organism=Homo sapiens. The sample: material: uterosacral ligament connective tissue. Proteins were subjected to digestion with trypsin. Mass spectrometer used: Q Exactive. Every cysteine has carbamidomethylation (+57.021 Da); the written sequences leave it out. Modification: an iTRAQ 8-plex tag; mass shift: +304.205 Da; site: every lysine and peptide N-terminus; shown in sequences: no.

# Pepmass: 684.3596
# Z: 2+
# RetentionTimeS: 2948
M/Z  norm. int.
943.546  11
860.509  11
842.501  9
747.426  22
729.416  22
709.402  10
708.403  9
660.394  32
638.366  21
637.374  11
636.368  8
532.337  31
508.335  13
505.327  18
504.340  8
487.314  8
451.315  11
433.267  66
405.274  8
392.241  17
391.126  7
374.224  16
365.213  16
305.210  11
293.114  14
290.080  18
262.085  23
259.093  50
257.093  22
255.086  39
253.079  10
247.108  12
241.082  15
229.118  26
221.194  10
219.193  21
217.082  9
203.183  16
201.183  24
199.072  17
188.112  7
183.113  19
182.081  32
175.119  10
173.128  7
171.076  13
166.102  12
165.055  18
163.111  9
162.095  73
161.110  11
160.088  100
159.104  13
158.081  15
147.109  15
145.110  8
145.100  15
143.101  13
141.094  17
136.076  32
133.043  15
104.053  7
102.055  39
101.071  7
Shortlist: {"QVQSLTCEV": 0.98}
Elemental formula: C50[13C]7H98N15[15N]O20S; Mass error: -1.7 ppm; Explained intensity: 27%; Protein: Vimentin (VIM, P08670); Protein positions: 322-330; Taxon: Homo sapiens; Measured neutral mass: 1366.705 Da; Specificity: one end was not made by the enzyme
Identified fragments: b(1) 433.267 | b(2) 532.337 | b(3) 660.394 | b(4) 747.426 | b(5) 860.509 | y(2)-18 229.118 | b(4)-18 729.416 | b(5)-18 842.501 | b(6)-18 943.546 | a(1) 405.274 | a(2) 504.340 | TCE internal 391.126 | Imm-Q 101.071 | Imm-E 102.055 | Imm-C(cam) 133.043 | intact tag 305.210